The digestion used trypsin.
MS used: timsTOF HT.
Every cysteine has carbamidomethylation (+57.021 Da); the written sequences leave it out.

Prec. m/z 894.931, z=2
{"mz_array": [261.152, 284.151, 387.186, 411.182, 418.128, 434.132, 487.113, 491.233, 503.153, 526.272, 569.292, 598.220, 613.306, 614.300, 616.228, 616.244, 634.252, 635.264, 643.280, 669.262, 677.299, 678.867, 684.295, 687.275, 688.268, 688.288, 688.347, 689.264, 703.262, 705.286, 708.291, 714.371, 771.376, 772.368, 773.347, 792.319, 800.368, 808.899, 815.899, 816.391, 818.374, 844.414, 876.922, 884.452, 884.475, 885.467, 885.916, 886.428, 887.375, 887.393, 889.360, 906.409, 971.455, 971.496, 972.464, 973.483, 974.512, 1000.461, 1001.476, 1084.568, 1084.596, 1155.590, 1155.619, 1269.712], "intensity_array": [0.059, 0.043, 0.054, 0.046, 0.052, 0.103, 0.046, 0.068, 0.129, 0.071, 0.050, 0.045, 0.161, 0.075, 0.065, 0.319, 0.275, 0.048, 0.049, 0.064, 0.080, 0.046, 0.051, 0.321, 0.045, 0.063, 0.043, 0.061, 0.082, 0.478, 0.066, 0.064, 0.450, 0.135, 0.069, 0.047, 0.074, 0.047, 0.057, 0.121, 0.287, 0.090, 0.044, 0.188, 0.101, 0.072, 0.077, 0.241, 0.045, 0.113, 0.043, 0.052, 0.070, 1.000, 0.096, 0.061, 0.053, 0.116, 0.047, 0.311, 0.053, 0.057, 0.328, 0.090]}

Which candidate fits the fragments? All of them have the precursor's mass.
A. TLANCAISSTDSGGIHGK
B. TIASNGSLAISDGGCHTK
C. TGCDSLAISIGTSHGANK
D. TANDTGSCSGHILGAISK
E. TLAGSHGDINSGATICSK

(C)

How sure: 0.99
Annotation: 261.152 is y2 | 387.186 is internal-DSLA | 434.132 is b4 | 503.153 is b5-H2O | 526.272 is y5 | 613.306 is y6 | 616.244 is b6-H2O | 634.252 is b6 | 687.275 is b7-H2O | 705.286 is b7 | 771.376 is y8 | 800.368 is b8-H2O | 815.899 is y16^2 | 818.374 is b8 | 844.414 is y17^2 | 884.452 is y9 | 885.916 is p-H2O^2 | 886.428 is p-NH3^2 | 887.393 is b9-H2O | 971.496 is y10 | 1000.461 is b10-H2O | 1084.568 is y11 | 1155.619 is y12